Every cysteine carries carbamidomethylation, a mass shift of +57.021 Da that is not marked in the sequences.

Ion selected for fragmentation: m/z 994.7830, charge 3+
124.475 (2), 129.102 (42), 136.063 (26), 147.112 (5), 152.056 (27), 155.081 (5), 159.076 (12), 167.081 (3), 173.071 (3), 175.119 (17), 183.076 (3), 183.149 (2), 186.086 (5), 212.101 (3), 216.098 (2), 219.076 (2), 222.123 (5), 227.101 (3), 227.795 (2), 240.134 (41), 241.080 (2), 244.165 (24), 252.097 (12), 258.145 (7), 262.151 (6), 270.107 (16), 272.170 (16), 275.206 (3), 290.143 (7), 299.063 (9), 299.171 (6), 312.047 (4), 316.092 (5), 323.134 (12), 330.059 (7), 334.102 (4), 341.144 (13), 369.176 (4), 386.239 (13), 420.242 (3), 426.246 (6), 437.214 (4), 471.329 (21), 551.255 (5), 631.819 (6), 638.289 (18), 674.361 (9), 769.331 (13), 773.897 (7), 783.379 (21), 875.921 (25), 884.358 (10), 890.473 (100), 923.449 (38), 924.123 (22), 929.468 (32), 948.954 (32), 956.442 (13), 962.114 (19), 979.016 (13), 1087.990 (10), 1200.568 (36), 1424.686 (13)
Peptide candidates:
1. KEKPELSEPSHLNGPS(ph)S(ph)DPEAAFLSR (0.90)
PTMs: phosphorylation on S16 and phosphorylation on S17
Elemental formula: C122H194N34O49P2
Theoretical neutral mass: 2981.3209 Da
Error: +2.1 ppm
Intensity explained: 26%
Cleavages seen: 7 of 25
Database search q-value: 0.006
Observed mass: 2981.327 Da
Order taken from the database: K1-E2, P4-H11, L12-G14, P15-D18, P19-L24
Matched peaks:
175.119: y1
240.134: b2-H2O
258.145: b2
262.151: y2
369.176: internal PEAA
386.239: b3
631.819: b11 2+
773.897: b14 2+
890.473: y8
962.114: parent-H3PO4 3+

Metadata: The sample under study is from Homo sapiens. Digest: trypsin. Spectra from Q Exactive Plus.